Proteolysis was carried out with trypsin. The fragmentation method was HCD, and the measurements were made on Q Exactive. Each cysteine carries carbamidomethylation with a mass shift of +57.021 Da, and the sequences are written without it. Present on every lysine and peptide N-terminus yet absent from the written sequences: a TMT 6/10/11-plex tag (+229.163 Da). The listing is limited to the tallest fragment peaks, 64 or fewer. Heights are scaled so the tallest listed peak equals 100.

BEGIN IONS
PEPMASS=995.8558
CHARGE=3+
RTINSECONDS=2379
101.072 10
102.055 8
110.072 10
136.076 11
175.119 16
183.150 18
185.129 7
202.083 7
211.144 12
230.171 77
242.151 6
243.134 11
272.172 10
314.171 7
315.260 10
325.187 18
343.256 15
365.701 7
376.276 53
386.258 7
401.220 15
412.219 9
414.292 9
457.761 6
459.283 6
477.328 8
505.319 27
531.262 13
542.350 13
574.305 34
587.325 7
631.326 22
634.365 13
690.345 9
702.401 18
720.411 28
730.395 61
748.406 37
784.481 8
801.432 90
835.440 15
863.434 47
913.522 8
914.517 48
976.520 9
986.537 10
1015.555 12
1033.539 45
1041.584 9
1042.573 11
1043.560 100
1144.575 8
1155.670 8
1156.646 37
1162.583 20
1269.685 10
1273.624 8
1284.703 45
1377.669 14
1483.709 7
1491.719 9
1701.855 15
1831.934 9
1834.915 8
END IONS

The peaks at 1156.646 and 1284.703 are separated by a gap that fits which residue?
The spacing of 128.057 matches glutamine (Q), whose residue mass is 128.059.

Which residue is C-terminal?
K, that is, lysine.

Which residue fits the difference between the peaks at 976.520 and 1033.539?
That is a gap of 57.019, so it matches glycine (G) (residue mass 57.021).

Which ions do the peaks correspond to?
376.276	y1+
505.319	y2+
634.365	y3+
748.406	y4+
863.434	y5+
976.520	y6+
1033.539	y7+
1162.583	y8+
1377.669	y10+
1491.719	y11+
1701.855	y13+
574.305	b3+
631.326	b4+
730.395	b5+
801.432	b6+
914.517	b7+
1043.560	b8+
1156.646	b9+
1284.703	b10+
365.701	y4-H2O++
1144.575	y8-H2O+
1273.624	y9-NH3+
702.401	a5+
183.150	PL-CO internal
185.129	AL internal
202.083	NS internal
211.144	PL internal
242.151	IQ internal
243.134	LE internal
314.171	ALE internal
325.187	PLN internal
412.219	PLNS internal
101.072	immonium Q
102.055	immonium E
230.171	whole tag

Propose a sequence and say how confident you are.
TQDGVALEIQPLNSQEGIDNEEK [very strong, 99%]